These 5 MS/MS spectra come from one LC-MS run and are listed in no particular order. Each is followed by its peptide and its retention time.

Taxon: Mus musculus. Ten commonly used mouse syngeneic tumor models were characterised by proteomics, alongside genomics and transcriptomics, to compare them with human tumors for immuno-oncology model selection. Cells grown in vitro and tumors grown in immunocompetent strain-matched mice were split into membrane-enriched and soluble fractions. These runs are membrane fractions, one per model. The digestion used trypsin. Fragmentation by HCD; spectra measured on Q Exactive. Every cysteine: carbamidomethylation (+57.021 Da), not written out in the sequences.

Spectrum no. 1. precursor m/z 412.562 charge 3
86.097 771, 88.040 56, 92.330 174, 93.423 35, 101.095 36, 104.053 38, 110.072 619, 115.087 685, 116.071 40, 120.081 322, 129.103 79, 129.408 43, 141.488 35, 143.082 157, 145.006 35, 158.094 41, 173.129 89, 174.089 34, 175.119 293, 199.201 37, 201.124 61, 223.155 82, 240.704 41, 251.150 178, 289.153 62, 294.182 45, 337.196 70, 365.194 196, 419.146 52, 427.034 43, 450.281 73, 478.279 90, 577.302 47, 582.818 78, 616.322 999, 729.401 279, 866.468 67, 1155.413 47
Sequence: AAGGLHLPSWAR (99%)
Annotation: {"86.10": "imm. L/I", "110.07": "imm. H", "115.09": "a2", "143.08": "b2", "158.09": "y1-NH3", "175.12": "y1", "223.16": "LH-CO internal", "251.15": "LH internal", "365.19": "GGLH internal", "582.82": "y11²⁺", "616.32": "y5", "729.40": "y6", "866.47": "y7"}
RT: 78.0 min

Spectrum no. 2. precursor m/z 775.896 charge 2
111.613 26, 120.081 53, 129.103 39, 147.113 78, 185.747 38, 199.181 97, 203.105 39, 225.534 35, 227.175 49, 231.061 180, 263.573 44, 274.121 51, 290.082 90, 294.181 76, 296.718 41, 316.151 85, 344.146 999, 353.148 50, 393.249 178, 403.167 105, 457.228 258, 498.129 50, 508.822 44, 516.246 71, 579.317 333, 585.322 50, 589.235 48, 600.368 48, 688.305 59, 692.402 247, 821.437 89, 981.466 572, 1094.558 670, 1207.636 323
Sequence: DDIIICEIGEVFK (99%)
Annotation: {"120.08": "imm. F", "129.10": "y1-H2O", "147.11": "y1", "199.18": "II-CO internal", "227.18": "II internal", "231.06": "b2", "274.12": "IC internal", "290.08": "CE internal", "294.18": "y2", "316.15": "a3", "344.15": "b3", "393.25": "y3", "403.17": "ICE internal", "457.23": "b4", "516.25": "IICE internal", "579.32": "y5", "692.40": "y6", "821.44": "y7", "981.47": "y8", "1094.56": "y9", "1207.64": "y10"}
RT: 134.5 min

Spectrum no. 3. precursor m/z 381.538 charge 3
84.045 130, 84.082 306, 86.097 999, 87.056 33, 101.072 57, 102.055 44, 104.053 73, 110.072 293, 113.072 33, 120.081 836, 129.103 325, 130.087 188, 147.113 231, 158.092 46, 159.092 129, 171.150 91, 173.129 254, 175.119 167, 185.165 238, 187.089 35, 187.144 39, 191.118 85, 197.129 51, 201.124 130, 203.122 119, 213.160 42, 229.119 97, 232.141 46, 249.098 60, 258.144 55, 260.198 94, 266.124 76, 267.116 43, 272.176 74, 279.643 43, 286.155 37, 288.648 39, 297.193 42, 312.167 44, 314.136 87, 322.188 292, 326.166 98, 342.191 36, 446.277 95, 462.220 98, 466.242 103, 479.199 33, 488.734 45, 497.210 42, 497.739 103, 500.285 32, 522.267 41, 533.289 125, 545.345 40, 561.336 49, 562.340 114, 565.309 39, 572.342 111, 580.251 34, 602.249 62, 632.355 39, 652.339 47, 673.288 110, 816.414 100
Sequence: HQSSGTVWLK (99%)
Annotation: {"84.05": "imm. Q-NH3", "84.08": "imm. K-NH3", "86.10": "imm. L/I", "101.07": "imm. Q", "110.07": "imm. H", "129.10": "y1-H2O", "130.09": "y1-NH3", "147.11": "y1", "159.09": "imm. W", "249.10": "b2-NH3", "258.14": "GTV internal", "260.20": "y2", "266.12": "b2", "446.28": "y3", "479.20": "b5-H2O", "497.21": "b5", "500.29": "TVWL internal", "545.35": "y4", "580.25": "b6-H2O"}
RT: 42.4 min

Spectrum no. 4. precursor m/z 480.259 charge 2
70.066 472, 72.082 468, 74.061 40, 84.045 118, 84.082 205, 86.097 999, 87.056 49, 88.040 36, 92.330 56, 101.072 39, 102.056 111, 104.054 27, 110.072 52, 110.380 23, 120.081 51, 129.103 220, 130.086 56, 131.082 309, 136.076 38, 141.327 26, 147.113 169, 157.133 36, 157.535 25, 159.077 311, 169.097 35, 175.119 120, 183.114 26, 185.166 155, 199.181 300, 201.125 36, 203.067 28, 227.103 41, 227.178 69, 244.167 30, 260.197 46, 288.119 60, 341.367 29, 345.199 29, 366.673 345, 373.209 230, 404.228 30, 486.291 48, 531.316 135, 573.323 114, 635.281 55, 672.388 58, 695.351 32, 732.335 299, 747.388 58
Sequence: SAEVSLPEK (99%)
Annotation: {"70.07": "imm. P", "72.08": "imm. V", "84.05": "imm. E-H2O", "84.08": "imm. K-NH3", "86.10": "imm. L/I", "102.06": "imm. E", "129.10": "y1-H2O", "130.09": "y1-NH3", "131.08": "a2", "147.11": "y1", "159.08": "b2", "183.11": "SL-H2O internal", "201.13": "SL internal", "227.10": "PE internal", "288.12": "b3", "373.21": "y3", "486.29": "y4", "573.32": "y5", "672.39": "y6"}
RT: 48.1 min

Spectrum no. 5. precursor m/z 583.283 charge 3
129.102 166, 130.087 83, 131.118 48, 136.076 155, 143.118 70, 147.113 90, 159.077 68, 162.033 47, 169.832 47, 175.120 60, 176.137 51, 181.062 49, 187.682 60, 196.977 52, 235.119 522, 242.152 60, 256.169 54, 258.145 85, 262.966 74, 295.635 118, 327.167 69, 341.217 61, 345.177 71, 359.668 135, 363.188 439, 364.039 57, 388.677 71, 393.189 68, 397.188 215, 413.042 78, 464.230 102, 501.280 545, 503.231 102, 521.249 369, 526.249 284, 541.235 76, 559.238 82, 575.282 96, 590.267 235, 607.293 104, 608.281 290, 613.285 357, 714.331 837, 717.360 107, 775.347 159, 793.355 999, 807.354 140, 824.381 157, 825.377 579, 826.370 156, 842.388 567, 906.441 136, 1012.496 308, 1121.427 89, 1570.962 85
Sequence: HPTGAGSQGLQTSYSEK (99%)
Annotation: {"129.10": "y1-H2O", "130.09": "y1-NH3", "136.08": "imm. Y", "147.11": "y1", "159.08": "TG internal", "235.12": "b2", "242.15": "LQ internal", "258.15": "y2-H2O", "295.64": "b7-H2O²⁺", "327.17": "PTGA internal", "345.18": "y3-H2O", "359.67": "b8-H2O²⁺", "363.19": "y3", "393.19": "b4", "397.19": "b9²⁺", "464.23": "b5", "503.23": "b6-H2O", "521.25": "b6", "526.25": "y4", "590.27": "b7-H2O", "608.28": "b7", "613.29": "y5", "714.33": "y6", "775.35": "b9-H2O", "793.36": "b9", "824.38": "y7-H2O", "842.39": "y7", "906.44": "b10", "1012.50": "y9"}
RT: 40.3 min